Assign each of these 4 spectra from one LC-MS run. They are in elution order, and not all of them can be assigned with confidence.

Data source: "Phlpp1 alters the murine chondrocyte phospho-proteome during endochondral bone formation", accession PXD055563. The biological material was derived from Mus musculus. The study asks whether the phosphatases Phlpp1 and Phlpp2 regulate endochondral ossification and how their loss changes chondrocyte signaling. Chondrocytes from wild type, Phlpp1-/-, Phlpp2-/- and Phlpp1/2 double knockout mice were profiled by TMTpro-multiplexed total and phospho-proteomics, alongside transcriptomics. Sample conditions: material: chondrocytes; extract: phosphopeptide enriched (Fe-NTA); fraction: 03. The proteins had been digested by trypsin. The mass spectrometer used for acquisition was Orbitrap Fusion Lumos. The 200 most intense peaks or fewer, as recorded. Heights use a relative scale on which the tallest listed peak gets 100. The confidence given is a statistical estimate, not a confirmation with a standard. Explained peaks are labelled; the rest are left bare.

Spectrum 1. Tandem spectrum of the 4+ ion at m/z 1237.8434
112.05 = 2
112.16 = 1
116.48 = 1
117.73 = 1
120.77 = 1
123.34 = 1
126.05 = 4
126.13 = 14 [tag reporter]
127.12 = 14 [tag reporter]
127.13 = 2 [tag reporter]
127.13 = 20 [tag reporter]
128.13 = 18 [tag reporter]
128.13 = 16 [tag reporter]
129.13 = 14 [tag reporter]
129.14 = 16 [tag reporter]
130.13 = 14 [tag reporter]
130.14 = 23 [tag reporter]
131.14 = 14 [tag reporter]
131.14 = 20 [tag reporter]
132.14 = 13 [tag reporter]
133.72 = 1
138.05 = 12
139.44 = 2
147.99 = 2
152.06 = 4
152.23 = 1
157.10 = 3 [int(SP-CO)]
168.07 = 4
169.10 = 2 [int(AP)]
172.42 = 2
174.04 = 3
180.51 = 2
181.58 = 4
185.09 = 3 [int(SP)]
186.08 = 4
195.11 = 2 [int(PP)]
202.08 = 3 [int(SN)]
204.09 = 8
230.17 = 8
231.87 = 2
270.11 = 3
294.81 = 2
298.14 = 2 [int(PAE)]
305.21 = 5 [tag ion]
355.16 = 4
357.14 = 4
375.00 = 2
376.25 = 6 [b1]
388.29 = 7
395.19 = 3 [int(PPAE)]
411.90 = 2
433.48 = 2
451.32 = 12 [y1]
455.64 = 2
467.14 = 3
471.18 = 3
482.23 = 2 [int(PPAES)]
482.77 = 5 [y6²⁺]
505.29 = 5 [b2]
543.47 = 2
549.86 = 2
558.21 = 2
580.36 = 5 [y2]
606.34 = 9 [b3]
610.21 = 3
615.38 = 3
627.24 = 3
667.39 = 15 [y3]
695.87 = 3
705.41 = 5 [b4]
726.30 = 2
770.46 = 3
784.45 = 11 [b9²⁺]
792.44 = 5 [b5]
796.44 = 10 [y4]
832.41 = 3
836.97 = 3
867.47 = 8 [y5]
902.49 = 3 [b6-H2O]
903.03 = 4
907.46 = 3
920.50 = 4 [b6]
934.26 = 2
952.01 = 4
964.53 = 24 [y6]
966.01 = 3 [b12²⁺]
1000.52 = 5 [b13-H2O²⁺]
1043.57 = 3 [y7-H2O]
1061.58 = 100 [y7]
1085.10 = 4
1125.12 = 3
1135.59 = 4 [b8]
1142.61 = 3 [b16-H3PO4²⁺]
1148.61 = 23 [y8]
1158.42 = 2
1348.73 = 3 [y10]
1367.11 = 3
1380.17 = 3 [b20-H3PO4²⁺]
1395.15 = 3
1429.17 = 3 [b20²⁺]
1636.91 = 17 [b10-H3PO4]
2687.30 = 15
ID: [TMTpro]-AETVSQSQK[TMTpro]S[Phospho]PVSNYSEC[Carbamidomethyl]DAPGNSNSSVSISPPAESEK[TMTpro] via the M+1 peak
Confidence: 0.80
Other contenders: [TMTpro]-AETVSQSQK[TMTpro]SPVSNYS[Phospho]EC[Carbamidomethyl]DAPGNSN[Deamidated]SSVSISPPAESEK[TMTpro] (0.05); [TMTpro]-AETVSQSQK[TMTpro]SPVSNYS[Phospho]EC[Carbamidomethyl]DAPGN[Deamidated]SNSSVSISPPAESEK[TMTpro] (0.05)
Organism: Mus musculus
Measured neutral mass: 4947.344 Da (M+1 peak)

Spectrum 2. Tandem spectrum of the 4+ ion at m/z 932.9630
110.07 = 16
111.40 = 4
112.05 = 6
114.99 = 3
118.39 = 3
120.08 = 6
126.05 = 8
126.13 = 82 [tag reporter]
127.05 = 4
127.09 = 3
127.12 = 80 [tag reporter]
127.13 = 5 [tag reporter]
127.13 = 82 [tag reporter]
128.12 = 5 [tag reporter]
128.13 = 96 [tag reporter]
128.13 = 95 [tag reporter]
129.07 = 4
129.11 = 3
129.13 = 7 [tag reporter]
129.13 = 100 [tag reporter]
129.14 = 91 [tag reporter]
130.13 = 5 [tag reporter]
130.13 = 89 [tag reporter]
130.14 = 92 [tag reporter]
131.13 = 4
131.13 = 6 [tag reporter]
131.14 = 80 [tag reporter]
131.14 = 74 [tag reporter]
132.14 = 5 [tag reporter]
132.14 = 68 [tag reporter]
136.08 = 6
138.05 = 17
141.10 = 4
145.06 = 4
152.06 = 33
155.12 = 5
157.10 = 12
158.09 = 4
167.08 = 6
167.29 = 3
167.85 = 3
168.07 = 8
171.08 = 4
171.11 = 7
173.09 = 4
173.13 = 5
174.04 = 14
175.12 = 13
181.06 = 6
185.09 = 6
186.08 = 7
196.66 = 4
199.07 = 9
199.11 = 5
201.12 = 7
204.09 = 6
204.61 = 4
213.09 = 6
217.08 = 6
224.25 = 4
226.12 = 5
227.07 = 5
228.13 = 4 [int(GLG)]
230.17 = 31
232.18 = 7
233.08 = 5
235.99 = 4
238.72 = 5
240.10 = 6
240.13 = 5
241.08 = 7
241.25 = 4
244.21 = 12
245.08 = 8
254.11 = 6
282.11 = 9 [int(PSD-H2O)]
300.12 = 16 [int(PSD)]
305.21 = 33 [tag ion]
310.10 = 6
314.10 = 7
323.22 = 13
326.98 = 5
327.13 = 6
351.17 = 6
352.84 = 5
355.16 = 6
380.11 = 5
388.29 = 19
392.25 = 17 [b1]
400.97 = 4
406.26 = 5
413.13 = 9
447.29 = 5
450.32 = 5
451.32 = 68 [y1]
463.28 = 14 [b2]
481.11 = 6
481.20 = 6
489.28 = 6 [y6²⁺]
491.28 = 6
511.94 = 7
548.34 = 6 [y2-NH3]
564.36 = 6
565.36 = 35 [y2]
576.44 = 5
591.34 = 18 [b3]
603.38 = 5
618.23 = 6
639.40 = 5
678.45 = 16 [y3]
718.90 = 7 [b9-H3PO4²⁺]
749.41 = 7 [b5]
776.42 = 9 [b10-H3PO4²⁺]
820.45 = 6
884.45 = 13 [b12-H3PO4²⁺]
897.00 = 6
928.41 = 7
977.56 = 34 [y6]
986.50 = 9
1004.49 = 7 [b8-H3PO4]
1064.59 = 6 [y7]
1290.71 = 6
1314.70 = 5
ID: [TMTpro]-SAQGTES[Phospho]GK[TMTpro]DSEQEN[Deamidated]GLGSLSPSDLNK[TMTpro]
Confidence: 0.85
Other contenders: something else (0.15)
Formula: C133[13C]21H254N35[15N]6O62P
Calculated monoisotopic mass: 3727.8247 Da
Cleavages seen: 9 of 26
Organism: Mus musculus
Measured neutral mass: 3727.823 Da

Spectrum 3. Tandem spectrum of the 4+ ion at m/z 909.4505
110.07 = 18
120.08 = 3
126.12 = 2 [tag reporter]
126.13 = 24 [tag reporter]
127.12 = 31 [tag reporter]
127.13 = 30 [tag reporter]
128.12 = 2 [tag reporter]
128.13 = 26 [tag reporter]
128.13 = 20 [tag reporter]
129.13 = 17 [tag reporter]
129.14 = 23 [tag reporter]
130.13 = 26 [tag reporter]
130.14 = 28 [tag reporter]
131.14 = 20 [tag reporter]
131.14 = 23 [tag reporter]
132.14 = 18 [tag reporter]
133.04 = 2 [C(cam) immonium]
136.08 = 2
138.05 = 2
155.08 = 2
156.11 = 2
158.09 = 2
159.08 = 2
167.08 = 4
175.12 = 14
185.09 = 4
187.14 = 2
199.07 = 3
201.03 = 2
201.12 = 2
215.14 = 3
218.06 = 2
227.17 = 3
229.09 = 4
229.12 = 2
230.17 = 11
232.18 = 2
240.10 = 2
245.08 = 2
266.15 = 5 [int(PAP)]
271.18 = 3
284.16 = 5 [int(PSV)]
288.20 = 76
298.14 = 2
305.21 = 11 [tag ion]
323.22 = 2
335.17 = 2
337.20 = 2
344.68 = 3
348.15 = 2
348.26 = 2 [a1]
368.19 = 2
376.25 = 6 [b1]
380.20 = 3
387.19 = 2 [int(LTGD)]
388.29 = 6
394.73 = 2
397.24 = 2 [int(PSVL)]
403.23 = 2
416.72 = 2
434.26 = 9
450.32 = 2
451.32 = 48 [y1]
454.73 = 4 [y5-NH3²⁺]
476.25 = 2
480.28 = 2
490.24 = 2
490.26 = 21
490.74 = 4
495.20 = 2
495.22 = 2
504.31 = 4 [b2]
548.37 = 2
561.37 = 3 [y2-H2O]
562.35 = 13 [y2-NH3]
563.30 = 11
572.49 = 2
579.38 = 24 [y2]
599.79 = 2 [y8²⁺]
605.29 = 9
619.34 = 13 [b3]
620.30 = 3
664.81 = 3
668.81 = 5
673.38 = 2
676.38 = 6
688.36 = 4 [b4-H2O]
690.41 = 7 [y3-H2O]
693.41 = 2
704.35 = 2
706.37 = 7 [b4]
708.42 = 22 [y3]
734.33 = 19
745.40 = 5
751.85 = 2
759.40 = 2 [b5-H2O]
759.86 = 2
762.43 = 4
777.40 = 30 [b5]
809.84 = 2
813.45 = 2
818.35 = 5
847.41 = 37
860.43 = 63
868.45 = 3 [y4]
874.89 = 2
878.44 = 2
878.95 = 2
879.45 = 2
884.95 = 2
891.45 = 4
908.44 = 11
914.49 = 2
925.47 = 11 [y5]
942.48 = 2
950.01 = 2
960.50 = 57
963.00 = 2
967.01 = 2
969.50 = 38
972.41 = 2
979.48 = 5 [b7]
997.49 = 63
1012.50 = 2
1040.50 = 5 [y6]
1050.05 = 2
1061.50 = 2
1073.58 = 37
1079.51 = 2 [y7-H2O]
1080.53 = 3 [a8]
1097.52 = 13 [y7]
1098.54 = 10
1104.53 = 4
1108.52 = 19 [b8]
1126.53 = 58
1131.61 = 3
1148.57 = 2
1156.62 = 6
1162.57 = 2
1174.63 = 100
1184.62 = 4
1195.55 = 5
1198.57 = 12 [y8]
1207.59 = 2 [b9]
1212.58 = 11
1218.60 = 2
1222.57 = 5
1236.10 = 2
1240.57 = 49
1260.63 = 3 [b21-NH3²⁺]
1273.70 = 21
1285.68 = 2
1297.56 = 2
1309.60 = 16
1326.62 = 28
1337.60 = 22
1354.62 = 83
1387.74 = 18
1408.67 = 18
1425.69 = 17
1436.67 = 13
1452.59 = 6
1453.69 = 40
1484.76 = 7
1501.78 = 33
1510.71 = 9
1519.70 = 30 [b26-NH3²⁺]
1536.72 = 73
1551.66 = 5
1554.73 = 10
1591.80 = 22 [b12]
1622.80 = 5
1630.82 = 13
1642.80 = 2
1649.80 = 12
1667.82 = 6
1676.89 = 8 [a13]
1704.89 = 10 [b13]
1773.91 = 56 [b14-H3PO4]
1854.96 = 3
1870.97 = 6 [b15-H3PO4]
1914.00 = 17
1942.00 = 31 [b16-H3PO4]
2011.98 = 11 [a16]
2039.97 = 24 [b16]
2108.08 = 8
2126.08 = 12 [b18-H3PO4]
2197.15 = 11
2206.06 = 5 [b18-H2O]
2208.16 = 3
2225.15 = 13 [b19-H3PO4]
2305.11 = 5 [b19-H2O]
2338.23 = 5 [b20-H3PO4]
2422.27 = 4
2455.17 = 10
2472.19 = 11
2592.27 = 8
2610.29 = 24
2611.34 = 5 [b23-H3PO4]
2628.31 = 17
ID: [TMTpro]-AQDSAMAEVVERLS[Phospho]PAPSVLTGDGC[Carbamidomethyl]EQK[TMTpro] via the M+1 peak
Confidence: 0.98
Other contenders: none close
Formula: C137[13C]14H252N37[15N]4O55PS2
Calculated monoisotopic mass: 3632.7713 Da
Cleavages seen: 19 of 27
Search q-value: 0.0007
Organism: Mus musculus
Measured neutral mass: 3633.773 Da (M+1 peak)

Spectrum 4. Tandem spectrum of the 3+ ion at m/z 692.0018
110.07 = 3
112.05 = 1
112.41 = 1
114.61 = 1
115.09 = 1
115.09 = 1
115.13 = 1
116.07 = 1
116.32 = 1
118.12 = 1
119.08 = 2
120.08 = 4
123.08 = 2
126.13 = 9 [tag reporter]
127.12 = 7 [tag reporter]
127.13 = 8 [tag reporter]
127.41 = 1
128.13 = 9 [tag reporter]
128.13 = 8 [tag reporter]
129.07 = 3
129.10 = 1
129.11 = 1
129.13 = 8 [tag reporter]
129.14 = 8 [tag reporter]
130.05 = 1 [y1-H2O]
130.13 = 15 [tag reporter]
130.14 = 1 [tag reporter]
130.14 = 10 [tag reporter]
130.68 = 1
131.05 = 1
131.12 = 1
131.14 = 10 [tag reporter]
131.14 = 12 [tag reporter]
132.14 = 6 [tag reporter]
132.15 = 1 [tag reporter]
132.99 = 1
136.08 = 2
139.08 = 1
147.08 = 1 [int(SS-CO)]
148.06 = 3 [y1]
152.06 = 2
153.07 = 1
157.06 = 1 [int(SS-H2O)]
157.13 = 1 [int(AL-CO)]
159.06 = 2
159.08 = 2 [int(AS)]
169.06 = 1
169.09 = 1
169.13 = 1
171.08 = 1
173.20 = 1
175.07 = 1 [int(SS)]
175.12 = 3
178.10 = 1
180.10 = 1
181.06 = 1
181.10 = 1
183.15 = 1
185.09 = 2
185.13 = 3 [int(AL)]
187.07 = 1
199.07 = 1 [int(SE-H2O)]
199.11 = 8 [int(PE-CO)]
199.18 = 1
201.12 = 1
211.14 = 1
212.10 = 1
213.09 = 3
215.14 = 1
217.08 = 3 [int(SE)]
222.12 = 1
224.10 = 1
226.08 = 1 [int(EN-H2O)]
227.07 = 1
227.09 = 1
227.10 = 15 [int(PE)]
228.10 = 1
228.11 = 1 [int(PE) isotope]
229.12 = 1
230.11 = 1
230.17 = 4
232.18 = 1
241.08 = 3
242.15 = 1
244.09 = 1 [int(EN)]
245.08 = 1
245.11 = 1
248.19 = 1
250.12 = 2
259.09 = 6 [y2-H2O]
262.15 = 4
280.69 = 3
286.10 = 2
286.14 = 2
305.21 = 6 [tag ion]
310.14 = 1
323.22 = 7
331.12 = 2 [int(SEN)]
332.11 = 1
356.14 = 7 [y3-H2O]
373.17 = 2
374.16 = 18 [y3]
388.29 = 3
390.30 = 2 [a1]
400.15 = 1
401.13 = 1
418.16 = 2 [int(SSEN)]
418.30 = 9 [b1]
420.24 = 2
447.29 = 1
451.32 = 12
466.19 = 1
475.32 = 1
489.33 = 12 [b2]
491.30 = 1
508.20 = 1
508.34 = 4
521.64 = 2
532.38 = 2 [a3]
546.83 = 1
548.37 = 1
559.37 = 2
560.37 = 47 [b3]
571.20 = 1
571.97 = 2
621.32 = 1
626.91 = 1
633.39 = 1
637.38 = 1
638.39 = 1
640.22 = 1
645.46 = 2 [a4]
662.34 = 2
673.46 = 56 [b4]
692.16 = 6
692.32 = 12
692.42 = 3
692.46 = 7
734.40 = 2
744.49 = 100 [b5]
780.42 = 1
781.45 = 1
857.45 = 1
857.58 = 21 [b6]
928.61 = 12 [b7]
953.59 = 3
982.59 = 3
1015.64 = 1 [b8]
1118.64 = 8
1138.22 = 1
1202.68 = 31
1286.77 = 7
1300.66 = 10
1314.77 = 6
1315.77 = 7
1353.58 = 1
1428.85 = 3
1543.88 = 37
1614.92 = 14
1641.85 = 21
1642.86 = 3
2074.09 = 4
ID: [TMTpro]-LAALALASSENSST[Phospho]PEE
Confidence: 0.40
Other contenders: [TMTpro]-LAALALASSENSS[Phospho]TPEE (0.25); [TMTpro]-LAALALASSENS[Phospho]STPEE (0.20); [TMTpro]-LAALALASS[Phospho]ENSSTPEE (0.15)
The fragments leave the site open.
Organism: Mus musculus
Measured neutral mass: 2072.984 Da